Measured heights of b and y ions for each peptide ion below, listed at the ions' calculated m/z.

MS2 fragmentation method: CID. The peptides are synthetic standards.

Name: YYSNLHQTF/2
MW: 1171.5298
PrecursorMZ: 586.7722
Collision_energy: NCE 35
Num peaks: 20
166.086 16 y1
267.134 67 y2
323.171 16 y5++
327.134 288 b2
380.193 3 y6++
389.680 5 b6++
395.193 39 y3
414.166 75 b3
504.233 413 b8++
505.241 46 y8++
528.209 27 b4
532.251 199 y4
641.293 77 b5
645.336 55 y5
759.378 100 y6
778.352 79 b6
846.410 999 y7
906.410 93 b7
1007.458 142 b8
1009.474 56 y8

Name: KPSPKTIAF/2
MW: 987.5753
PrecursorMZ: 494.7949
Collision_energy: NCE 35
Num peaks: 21
166.086 394 y1
226.155 585 b2
237.123 370 y2
290.179 7 y5++
313.187 154 b3
320.195 18 b6++
350.207 61 y3
376.737 154 b7++
382.221 54 y7++
410.240 31 b4
412.255 999 b8++
430.747 585 y8++
451.255 440 y4
538.335 153 b5
579.350 61 y5
639.382 96 b6
676.403 366 y6
752.466 400 b7
763.435 311 y7
823.504 289 b8
860.488 819 y8

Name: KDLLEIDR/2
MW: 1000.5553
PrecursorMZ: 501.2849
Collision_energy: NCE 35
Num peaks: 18
175.119 146 y1
244.129 117 b2
290.146 39 y2
300.174 14 b5++
323.182 5 y5++
357.213 95 b3
379.724 8 y6++
403.230 207 y3
414.229 6 b7++
437.237 2 y7++
470.297 85 b4
532.273 413 y4
599.340 64 b5
645.357 401 y5
712.424 29 b6
758.441 542 y6
827.451 206 b7
873.468 999 y7

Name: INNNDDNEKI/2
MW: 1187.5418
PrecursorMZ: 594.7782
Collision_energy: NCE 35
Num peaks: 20
228.134 340 b2
260.197 273 y2
342.177 209 b3
367.172 26 y6++
389.239 265 y3
456.220 180 b4
481.215 219 y8++
503.282 479 y4
529.231 490 b9++
538.236 823 y9++
571.247 969 b5
618.309 644 y5
686.274 292 b6
733.336 294 y6
800.317 201 b7
847.379 324 y7
929.360 432 b8
961.422 999 y8
1057.454 261 b9
1075.465 199 y9

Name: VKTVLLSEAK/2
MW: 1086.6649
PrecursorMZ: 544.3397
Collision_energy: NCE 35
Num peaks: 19
218.150 96 y2
228.171 219 b2
329.218 54 b3
347.193 13 y3
371.247 1 b7++
428.287 35 b4
430.758 2 y8++
434.225 99 y4
471.287 5 b9++
494.806 149 y9++
541.371 1 b5
654.455 71 b6
660.393 168 y6
741.487 18 b7
759.461 212 y7
860.509 999 y8
870.529 130 b8
941.567 41 b9
988.604 8 y9

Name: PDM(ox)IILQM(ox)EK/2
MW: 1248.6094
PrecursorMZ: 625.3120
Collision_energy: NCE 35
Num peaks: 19
213.087 91 b2
276.155 33 y2
360.122 386 b3
389.212 21 y6++
423.191 248 y3
473.206 447 b4
519.272 156 y8++
551.249 380 y4
576.786 69 y9++
586.291 545 b5
664.333 999 y5
699.375 265 b6
777.417 899 y6
827.433 136 b7
890.502 383 y7
974.469 74 b8
1037.537 199 y8
1103.511 110 b9
1152.564 115 y9

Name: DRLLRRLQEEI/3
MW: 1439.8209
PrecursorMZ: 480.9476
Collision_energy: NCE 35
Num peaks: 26
136.571 8 b2++
193.113 3 b3++
261.145 73 y2
272.135 61 b2
327.706 83 b5++
385.219 717 b3
390.187 203 y3
462.299 708 b7++
472.270 289 y7++
498.303 85 b4
518.246 644 y4
526.328 80 b8++
528.812 122 y8++
585.354 331 y9++
590.849 388 b9++
631.330 34 y5
654.405 608 b5
655.370 999 b10++
663.404 75 y10++
787.431 43 y6
810.506 10 b6
923.590 1 b7
943.532 4 y7
1056.616 1 y8
1180.691 1 b9
1309.734 1 b10

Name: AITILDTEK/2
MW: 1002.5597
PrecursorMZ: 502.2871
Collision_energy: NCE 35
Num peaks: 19
147.113 3 y1
185.128 181 b2
276.155 3 y2
286.176 87 b3
303.161 20 y5++
359.703 28 y6++
377.203 28 y3
399.260 84 b4
410.227 178 y7++
466.769 10 y8++
492.230 173 y4
512.344 53 b5
605.314 257 y5
627.371 26 b6
718.398 157 y6
728.419 4 b7
819.446 999 y7
857.461 17 b8
932.530 2 y8

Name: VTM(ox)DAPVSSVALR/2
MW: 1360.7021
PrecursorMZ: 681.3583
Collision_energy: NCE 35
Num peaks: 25
201.123 4 b2
288.203 20 y2
348.159 10 b3
359.240 60 y3
414.751 3 y8++
450.269 3 y9++
458.309 25 y4
463.186 61 b4
534.223 330 b5
545.341 48 y5
581.300 244 y11++
631.824 246 y12++
632.373 246 y6
730.344 59 b7
731.441 36 y7
817.376 20 b8
828.494 999 y8
899.531 97 y9
904.408 13 b9
1003.477 24 b10
1014.558 126 y10
1074.514 16 b11
1161.593 26 y11
1187.598 35 b12
1262.641 1 y12

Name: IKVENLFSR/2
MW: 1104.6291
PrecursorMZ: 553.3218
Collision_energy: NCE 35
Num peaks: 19
175.119 6 y1
242.186 131 b2
262.151 23 y2
341.255 76 b3
349.216 1 b6++
383.198 1 y6++
409.219 76 y3
432.732 2 y7++
470.297 36 b4
496.780 419 y8++
522.303 52 y4
584.340 11 b5
636.346 152 y5
697.424 24 b6
765.389 332 y6
844.493 23 b7
864.457 999 y7
931.525 12 b8
992.552 10 y8

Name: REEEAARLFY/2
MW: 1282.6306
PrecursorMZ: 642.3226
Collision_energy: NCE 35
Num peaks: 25
182.081 8 y1
286.151 128 b2
308.140 11 b5++
329.150 172 y2
343.659 18 b6++
370.708 3 y6++
415.194 292 b3
421.709 708 b7++
435.229 31 y7++
442.234 10 y3
478.251 251 b8++
544.236 601 b4
551.786 999 b9++
564.272 7 y9++
598.335 113 y4
615.273 184 b5
669.372 107 y5
686.310 166 b6
740.409 539 y6
842.411 30 b7
869.452 330 y7
955.496 9 b8
998.494 199 y8
1102.564 39 b9
1127.537 224 y9

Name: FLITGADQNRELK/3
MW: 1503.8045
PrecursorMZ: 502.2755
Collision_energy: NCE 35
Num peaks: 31
147.113 1 y1
195.123 1 y3++
260.197 14 y2
261.160 111 b2
273.174 1 y4++
330.195 3 y5++
374.244 19 b3
389.239 1 y3
394.225 5 y6++
451.738 2 y7++
475.292 12 b4
487.257 4 y8++
515.767 66 y9++
532.313 1 b5
545.341 1 y4
558.793 2 b10++
566.291 123 y10++
603.350 1 b6
622.833 999 y11++
623.315 999 b11++
659.383 1 y5
679.375 44 y12++
679.857 44 b12++
718.377 1 b7
787.442 2 y6
846.436 1 b8
902.469 1 y7
960.479 1 b9
973.506 1 y8
1030.528 1 y9
1116.580 1 b10

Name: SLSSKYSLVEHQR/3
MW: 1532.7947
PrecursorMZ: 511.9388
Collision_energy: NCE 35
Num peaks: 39
152.092 1 y2++
175.119 16 y1
201.123 57 b2
220.622 31 y3++
252.145 4 b5++
285.143 15 y4++
288.155 11 b3
303.178 52 y2
333.676 2 b6++
334.677 45 y5++
375.187 6 b4
377.193 4 b7++
391.219 16 y6++
433.735 17 b8++
434.735 20 y7++
440.236 119 y3
483.269 43 b9++
503.282 86 b5
516.267 13 y8++
547.790 5 b10++
569.279 176 y4
580.315 50 y9++
616.320 31 b11++
623.831 122 y10++
666.346 25 b6
667.347 999 y11++
668.347 318 y5
680.349 18 b12++
723.889 7 y12++
753.378 21 b7
781.432 14 y6
866.462 58 b8
868.464 31 y7
965.530 14 b9
1031.527 22 y8
1094.573 9 b10
1159.622 3 y9
1231.632 1 b11
1246.654 1 y10

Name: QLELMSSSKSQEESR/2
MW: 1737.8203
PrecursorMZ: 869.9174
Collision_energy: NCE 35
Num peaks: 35
262.151 136 y2
371.193 110 b3
391.194 138 y3
484.277 62 b4
519.247 22 y9++
520.236 119 y4
546.274 14 b10++
562.763 54 y10++
610.303 14 b11++
615.317 63 b5
628.283 122 y11++
648.295 141 y5
684.825 287 y12++
702.349 30 b6
735.327 794 y6
739.346 32 b13++
749.346 340 y13++
782.862 33 b14++
789.381 36 b7
805.888 333 y14++
863.422 263 y7
876.413 15 b8
950.454 383 y8
1004.508 72 b9
1037.486 469 y9
1091.540 33 b10
1124.518 999 y10
1219.599 46 b11
1255.558 517 y11
1348.641 54 b12
1368.642 238 y12
1477.684 99 b13
1497.685 128 y13
1564.716 73 b14
1610.769 2 y14